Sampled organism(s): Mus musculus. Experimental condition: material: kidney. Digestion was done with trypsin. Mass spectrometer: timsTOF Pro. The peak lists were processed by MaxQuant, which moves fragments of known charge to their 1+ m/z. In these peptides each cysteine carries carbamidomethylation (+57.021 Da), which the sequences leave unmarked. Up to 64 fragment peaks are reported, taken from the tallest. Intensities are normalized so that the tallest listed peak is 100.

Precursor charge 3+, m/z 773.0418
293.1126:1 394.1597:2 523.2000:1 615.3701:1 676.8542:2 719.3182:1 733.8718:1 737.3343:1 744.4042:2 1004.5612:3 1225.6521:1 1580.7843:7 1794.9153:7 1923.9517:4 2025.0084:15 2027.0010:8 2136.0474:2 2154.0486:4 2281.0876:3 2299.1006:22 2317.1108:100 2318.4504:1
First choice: YETEK(hib)NNGAGYFLEHLAFK - 0.90
Share of listed intensity explained: 81%
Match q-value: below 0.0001
Residues whose order the peaks leave open: G8-Y11, F12-L13, E14-K19
Peaks accounted for: b2 = 293.1126, b3 = 394.1597, b4 = 523.2000, y12(2+) = 676.8542, b5-H2O = 719.3182, y13(2+) = 733.8718, b5 = 737.3343, y6 = 744.4042, y8 = 1004.5612, y14 = 1580.7843, y15 = 1794.9153, y16 = 1923.9517, y17 = 2025.0084, y18-H2O = 2136.0474, y18 = 2154.0486, parent = 2317.1108